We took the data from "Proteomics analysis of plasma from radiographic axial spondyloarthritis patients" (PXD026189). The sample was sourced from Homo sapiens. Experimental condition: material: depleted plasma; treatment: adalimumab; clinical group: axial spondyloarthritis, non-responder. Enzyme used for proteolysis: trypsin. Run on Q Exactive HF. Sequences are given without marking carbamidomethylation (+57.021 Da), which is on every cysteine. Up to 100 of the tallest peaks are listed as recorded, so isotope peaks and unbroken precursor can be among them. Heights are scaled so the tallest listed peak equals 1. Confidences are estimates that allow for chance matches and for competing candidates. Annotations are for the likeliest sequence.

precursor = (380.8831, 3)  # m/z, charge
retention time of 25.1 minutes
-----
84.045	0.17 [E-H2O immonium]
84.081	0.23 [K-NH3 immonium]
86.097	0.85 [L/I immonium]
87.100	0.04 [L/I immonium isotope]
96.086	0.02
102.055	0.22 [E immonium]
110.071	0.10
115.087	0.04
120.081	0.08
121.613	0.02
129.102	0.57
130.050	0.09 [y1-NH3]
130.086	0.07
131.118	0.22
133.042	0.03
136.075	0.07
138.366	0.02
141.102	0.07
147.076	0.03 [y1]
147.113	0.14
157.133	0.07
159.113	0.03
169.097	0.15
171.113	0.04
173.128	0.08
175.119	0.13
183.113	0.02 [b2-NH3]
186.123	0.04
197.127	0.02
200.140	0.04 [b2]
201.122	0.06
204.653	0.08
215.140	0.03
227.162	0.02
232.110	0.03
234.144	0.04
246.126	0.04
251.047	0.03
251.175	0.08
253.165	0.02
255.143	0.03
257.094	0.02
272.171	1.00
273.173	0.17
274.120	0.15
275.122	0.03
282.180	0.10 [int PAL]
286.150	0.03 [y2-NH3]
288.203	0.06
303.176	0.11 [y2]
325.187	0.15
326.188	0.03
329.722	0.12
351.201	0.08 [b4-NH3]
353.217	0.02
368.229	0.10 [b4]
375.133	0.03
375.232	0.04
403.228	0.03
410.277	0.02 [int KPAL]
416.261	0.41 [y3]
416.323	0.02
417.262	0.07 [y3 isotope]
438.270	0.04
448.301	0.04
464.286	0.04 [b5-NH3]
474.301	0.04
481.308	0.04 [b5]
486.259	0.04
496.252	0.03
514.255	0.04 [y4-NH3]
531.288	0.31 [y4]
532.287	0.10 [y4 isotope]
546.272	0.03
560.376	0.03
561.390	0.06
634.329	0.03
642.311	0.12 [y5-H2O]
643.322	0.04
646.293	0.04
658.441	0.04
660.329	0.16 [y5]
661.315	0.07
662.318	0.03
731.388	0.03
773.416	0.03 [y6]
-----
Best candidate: AKPALEDLRQ (98%)
Matched intensity: 41%; Protein match: Apolipoprotein A-I (APOA1, P02647); Neutral mass: 1139.627 Da; Peptide ends: one end was not made by the enzyme